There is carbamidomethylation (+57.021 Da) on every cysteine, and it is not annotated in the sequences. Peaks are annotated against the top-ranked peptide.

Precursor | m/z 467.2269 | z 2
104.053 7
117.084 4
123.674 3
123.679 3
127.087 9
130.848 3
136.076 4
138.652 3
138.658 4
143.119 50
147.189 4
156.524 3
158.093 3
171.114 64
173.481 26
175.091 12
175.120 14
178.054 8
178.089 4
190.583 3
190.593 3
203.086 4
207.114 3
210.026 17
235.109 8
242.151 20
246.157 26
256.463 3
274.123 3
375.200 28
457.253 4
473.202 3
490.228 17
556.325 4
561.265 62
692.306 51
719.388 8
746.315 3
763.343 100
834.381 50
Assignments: y7 763.343, b2 171.114, y5 561.265, y6 692.306, a2 143.119, y8 834.381, y3 375.200, y2 246.157, b3 242.151, y4 490.228, y1 175.120, AM-CO internal 175.091, immonium M 104.053, AM internal 203.086, y4-NH3 473.202, y1-NH3 158.093, AAM internal 274.123, y7-NH3 746.315
Assignment: VAAMADEAR (prob. 99%)
Molecular formula: C37H64N12O14S
Calculated mass: 932.4386 Da
Explained intensity: 80%
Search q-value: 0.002
From protein: GMP synthase [glutamine-hydrolyzing] (guaA, Q72D86)
Position in protein: 156-164
Taxon: Nitratidesulfovibrio vulgaris
Precursor neutral mass: 932.439 Da

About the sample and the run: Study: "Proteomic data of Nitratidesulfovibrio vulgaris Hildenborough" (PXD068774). The sample was obtained from Nitratidesulfovibrio vulgaris str. Hildenborough. Recorded for this sample: strain: Hildenborough DSM 644; material: whole cell pellet; treatment: no sulfamethoxazole; dose: 0 µM; medium: hydrogen, acetate, sulfate; time: day 31, late stationary phase; extract: tryptic digest of crude extract. Proteolysis: trypsin. The fragmentation method was HCD, and the measurements were made on Orbitrap Fusion.